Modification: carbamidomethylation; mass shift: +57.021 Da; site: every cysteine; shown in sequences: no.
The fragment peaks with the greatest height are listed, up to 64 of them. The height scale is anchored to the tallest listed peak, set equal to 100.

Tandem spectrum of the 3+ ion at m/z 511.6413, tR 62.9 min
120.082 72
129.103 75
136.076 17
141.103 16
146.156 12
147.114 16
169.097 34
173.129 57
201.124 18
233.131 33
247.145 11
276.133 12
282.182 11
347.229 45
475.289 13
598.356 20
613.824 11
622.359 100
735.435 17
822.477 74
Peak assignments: {"y(1)": 147.114, "y(3)": 347.229, "y(4)": 475.289, "y(5)": 622.359, "y(6)": 735.435, "y(7)": 822.477, "b(6)": 598.356, "y(1)-H2O": 129.103, "int(PA-CO)": 141.103, "int(PA)": 169.097, "int(LS-CO)": 173.129, "int(LS)": 201.124, "int(FQ)": 276.133, "int(PAL)": 282.182, "F immonium": 120.082}
Proposed peptides:
  TKPALSLSLFQSLK	99%
Modified residues: none | Formula: C71H121N17O20 | Precursor mass error: +3.1 ppm | Share of listed intensity explained: 87% | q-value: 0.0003 | From protein: Phenylalanine--tRNA ligase beta subunit (pheT, Q57AD9) | Protein's organism: Brucella abortus | Measured neutral mass: 1531.902 Da

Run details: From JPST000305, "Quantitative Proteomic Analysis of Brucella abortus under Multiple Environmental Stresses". The sample analysed here came from Brucella abortus. Recorded for this sample: strain: 104-M; material: cells. Protein digestion was performed with trypsin. Tandem mass spectra were obtained on Q Exactive.